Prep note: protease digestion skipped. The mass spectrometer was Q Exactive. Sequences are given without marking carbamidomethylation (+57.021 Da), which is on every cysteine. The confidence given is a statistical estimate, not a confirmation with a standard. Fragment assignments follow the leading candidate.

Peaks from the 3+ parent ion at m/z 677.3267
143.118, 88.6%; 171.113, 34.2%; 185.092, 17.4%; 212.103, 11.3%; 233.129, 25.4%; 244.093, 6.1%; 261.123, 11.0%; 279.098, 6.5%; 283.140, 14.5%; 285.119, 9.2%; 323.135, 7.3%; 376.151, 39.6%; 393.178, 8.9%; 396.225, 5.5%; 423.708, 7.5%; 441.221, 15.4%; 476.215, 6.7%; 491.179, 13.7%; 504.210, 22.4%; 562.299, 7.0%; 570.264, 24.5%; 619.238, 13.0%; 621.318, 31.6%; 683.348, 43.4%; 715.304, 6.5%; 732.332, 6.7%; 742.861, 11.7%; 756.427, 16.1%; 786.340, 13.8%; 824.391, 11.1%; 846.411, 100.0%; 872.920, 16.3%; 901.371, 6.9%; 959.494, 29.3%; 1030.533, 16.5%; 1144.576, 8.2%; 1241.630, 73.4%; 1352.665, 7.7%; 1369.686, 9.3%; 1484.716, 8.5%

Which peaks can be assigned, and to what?
285.119 is y2+ | 441.221 is y3+ | 570.264 is y4+ | 683.348 is y5+ | 846.411 is y6+ | 423.708 is y6++ | 959.494 is y7+ | 1030.533 is y8+ | 1144.576 is y9+ | 1241.630 is y10+ | 621.318 is y10++ | 1369.686 is y11+ | 1484.716 is y12+ | 742.861 is y12++ | 824.391 is y13++ | 872.920 is y14++ | 171.113 is b2+ | 1352.665 is y11-NH3+ | 143.118 is a2+ | 212.103 is int PN | 233.129 is int PY-CO | 244.093 is int DQ | 261.123 is int PY | 279.098 is int YD | 283.140 is int PNA | 376.151 is int DPY | 396.225 is int PNAI | 491.179 is int DPYD | 504.210 is int PYDQ | 562.299 is int YIER | 715.304 is int PYDQPN

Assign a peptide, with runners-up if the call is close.
GIDPYDQPNAIYIERHE [confident]